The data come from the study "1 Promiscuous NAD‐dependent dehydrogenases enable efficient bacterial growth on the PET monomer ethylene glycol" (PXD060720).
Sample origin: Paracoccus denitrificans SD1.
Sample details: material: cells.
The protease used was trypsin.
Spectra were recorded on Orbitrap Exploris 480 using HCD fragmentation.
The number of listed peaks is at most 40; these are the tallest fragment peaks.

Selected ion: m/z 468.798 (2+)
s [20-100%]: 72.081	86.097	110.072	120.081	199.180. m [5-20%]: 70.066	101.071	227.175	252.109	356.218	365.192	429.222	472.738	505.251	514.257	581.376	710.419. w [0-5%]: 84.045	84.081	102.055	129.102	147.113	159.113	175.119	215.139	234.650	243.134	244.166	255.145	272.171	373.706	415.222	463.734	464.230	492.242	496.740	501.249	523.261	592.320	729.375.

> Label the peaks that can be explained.
immonium L/I 86.097, a2 199.180, immonium V 72.081, y6 710.419, b2 227.175, immonium P 70.066, y5 581.376, b3 356.218, internal LE 243.134, y1 175.119, y2 272.171, immonium E 102.055, immonium E-H2O 84.045, y2-NH3 255.145, y4^2 234.650, internal LE-CO 215.139

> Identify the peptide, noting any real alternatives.
- LLELPVPR - 99%

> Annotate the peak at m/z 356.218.
mz=356.218; ion=b3; description=the first 3 residues (LLE), charge 1+

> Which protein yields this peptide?
Glutamyl-tRNA synthetase, class Ic (Pden_4079, A1B9F1), residues 231 to 238.